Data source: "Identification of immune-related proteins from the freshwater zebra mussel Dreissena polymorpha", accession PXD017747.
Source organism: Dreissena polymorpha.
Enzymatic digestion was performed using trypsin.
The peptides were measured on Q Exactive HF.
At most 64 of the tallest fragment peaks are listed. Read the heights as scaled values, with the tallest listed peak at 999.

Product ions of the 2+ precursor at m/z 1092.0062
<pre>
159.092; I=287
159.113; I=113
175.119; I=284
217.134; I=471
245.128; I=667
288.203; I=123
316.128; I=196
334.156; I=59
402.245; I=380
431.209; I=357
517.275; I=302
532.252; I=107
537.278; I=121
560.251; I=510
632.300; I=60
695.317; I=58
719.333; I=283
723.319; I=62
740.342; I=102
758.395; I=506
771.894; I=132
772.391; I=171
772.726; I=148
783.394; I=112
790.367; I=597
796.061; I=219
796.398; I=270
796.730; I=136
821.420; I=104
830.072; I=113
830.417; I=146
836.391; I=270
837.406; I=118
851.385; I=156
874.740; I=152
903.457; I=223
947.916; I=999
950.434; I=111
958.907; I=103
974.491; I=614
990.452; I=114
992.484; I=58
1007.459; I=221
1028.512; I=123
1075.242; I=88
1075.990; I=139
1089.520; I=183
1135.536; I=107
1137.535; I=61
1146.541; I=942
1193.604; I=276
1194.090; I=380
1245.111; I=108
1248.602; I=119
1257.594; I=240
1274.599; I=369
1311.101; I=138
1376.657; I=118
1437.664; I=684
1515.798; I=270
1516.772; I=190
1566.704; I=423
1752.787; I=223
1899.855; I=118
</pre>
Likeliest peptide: SVPFWEYQGDAIASDDNIR
Estimated probability: 0.99
Modifications: none; Monoisotopic mass: 2181.9967 Da; Backbone bonds with an ion: 16 of 18; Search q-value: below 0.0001; From protein: L-type lectin-like domain-containing protein (DPMN_140559, A0A9D4JGT0); Protein positions: 41-59; Protein's organism: Dreissena polymorpha; Observed mass: 2181.998 Da
Fragment assignments:
- y11, 1146.541
- y13, 1437.664
- int PF, 245.128
- y9, 974.491
- y7, 790.367
- int PFWE, 560.251
- int PF-28, 217.134
- y14, 1566.704
- y3, 402.245
- y12, 1274.599
- int PFW, 431.209
- y4, 517.275
- imm(W), 159.092
- y1, 175.119
- y6, 719.333
- y15, 1752.787
- y8, 903.457
- int WE, 316.128
- y10, 1089.520
- y2, 288.203
- y16, 1899.855
- y17-17^2+, 990.452
- a2, 159.113
- y16^2+, 950.434
- int PFWEY, 723.319
- y5, 632.300
- int FW, 334.156